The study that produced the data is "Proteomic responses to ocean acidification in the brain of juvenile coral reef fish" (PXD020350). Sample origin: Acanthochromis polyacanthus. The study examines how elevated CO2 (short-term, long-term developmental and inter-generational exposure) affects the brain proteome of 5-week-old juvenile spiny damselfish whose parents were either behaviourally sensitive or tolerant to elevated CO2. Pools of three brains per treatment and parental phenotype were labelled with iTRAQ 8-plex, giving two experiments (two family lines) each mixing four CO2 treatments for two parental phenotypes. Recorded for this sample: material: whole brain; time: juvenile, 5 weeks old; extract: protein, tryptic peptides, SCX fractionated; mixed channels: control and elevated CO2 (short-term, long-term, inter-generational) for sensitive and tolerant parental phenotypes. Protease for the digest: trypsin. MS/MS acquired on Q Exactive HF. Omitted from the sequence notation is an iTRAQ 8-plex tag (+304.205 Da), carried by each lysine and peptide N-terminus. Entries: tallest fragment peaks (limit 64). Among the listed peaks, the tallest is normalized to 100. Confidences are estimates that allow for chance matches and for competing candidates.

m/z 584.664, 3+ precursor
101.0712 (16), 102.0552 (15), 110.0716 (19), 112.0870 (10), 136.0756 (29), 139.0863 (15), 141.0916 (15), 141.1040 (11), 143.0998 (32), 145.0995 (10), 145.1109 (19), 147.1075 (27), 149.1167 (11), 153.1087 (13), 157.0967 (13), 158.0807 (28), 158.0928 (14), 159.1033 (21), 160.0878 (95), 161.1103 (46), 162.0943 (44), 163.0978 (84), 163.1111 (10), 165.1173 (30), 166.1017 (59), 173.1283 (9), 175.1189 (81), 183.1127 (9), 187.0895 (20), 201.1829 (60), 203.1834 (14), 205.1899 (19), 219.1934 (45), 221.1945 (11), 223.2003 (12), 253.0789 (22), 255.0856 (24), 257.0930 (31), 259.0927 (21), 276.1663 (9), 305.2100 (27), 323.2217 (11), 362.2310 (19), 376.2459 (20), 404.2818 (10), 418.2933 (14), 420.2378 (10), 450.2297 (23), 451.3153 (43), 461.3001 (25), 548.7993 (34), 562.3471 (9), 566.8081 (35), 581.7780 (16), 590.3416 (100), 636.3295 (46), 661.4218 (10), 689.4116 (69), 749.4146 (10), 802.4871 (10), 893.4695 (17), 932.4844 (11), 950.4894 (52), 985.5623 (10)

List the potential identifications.
GVEVIGGSLSVTSSR
Conf.: 99%

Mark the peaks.
175.1189 y1 | 450.2297 y4 | 636.3295 y6 | 749.4146 y7 | 893.4695 y9 | 950.4894 y10 | 362.2310 b1 | 461.3001 b2 | 590.3416 b3 | 689.4116 b4 | 802.4871 b5 | 158.0928 y1-NH3 | 932.4844 y10-H2O | 985.5623 b8-H2O | 562.3471 a3 | 661.4218 a4 | 102.0552 E immonium | 112.0870 R-NH3 immonium | 305.2100 tag ion

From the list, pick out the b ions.
b1, b2, b3, b4 and b5.

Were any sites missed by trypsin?
No missed sites.

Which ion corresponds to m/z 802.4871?
That's b5 at m/z 802.4871, in other words the first 5 residues (GVEVI), charge 1+.

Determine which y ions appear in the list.
y1, y4, y6, y7, y9 and y10.